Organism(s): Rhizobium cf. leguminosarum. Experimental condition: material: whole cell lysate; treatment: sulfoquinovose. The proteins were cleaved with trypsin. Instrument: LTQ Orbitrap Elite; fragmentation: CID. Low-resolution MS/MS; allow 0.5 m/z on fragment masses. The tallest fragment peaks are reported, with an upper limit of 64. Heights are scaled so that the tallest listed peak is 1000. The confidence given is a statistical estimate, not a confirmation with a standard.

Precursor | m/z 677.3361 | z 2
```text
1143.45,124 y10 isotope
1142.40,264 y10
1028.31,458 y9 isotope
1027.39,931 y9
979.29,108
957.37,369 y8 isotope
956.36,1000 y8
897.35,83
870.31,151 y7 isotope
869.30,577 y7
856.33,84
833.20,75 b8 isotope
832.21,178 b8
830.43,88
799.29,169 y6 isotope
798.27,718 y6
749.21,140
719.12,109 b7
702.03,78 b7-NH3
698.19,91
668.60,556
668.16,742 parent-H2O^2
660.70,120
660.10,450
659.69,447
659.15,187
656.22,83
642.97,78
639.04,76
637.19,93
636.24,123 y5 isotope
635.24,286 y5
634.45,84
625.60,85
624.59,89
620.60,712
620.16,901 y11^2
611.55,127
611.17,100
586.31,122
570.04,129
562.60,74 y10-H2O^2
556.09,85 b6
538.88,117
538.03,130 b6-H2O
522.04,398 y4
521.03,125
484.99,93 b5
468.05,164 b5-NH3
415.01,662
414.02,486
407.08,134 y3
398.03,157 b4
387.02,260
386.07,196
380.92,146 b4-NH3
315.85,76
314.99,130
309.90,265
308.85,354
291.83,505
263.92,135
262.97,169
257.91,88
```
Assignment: NPDASAYLDFLK
Reliability: 99%
Modified residues: none | Calculated monoisotopic mass: 1352.6612 Da | Error: -2.6 ppm | Backbone bonds with an ion: 9 of 11 | Order not fixed by the main ion series: F10-K12